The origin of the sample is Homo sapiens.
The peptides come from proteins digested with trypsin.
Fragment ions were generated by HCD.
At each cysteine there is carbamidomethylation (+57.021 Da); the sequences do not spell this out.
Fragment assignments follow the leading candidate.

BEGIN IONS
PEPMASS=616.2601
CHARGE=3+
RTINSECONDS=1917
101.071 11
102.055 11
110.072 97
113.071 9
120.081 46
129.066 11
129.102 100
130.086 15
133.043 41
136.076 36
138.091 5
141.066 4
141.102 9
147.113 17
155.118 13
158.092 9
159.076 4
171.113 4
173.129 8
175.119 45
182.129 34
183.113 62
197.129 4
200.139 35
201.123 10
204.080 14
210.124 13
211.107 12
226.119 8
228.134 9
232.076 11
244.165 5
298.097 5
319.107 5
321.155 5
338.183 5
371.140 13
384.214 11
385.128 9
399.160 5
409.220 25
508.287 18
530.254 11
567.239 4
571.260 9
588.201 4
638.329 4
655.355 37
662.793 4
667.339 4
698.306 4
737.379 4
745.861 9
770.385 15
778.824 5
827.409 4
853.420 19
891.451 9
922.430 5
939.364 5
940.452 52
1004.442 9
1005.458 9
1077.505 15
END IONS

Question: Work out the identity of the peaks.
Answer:
y1 +R: 175.12
y2 +Y: 338.18
y3 +A: 409.22
y4 +V: 508.29
y5 +F: 655.36
y6 +D: 770.39
y8 +SM(+15.99): 1004.44
y9++ +H: 571.26
b2 +QV: 228.13
y1-NH3: 158.09
y2-NH3: 321.16
y5-NH3: 638.33
y7-CH4SO: 853.42
y8-CH4SO: 940.45
y9-CH4SO: 1077.51
b2-H2O: 210.12
b2-NH3: 211.11
b3-NH3: 371.14
b10-NH3++: 588.20
a1: 101.07
a2: 200.14
int AS-H2O: 141.07
int AS: 159.08
int VA: 171.11
int CA-CO: 204.08
int CA: 232.08
int CH: 298.10
int CAS: 319.11
int SCH: 385.13
Imm-H: 110.07
Imm-F: 120.08
Imm-C(cam): 133.04
Imm-Y: 136.08

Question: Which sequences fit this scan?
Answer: QVCASCHSM(+15.99)DFVAYR (99%)

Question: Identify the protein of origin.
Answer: Cytochrome c1, heme protein, mitochondrial (CYC1, P08574), residues 119 to 133.